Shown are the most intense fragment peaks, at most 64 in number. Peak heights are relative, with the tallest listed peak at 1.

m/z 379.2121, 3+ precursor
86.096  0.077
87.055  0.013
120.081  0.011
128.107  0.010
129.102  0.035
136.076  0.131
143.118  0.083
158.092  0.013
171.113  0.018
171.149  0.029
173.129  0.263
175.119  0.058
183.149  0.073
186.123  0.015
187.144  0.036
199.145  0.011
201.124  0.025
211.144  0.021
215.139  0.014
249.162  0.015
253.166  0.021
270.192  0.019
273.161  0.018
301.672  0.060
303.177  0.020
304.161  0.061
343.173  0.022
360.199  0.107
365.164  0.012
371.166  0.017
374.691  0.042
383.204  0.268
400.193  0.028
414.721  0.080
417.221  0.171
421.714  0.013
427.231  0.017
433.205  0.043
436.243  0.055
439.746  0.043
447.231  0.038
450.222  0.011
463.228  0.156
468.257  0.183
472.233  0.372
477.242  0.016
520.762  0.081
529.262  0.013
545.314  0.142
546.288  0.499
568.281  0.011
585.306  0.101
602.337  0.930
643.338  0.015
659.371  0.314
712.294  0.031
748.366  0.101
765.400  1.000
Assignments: 175.12 y1, 303.18 y2, 417.22 y3, 545.31 y4, 273.16 y4 2+, 602.34 y5, 301.67 y5 2+, 765.40 y6, 383.20 y6 2+, 439.75 y7 2+, 468.26 y8 2+, 201.12 b2, 158.09 y1-NH3, 400.19 y3-NH3, 585.31 y5-NH3, 748.37 y6-NH3, 374.69 y6-NH3 2+, 173.13 a2, 143.12 int LG-CO, 171.11 int LG, 186.12 int GK, 463.23 int YGKN, 86.10 imm. L/I, 87.06 imm. N, 136.08 imm. Y
ID: SLGLYGKNQR
Reliability: 99%
PTMs: none | Chemical formula: C49H82N16O15 | Bonds covered: 8 of 9 | Neutral mass: 1134.614 Da | Stretches of unproven order: S1-L2

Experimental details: Sample origin: Mus musculus. Experimental condition: strain: CBB6F1; material: mandible (dentary); genotype: wild type; treatment: post-mortem at 21 °C; time: 24 h post-mortem. Proteolytic enzyme: trypsin. Mass spectrometer used: Q Exactive.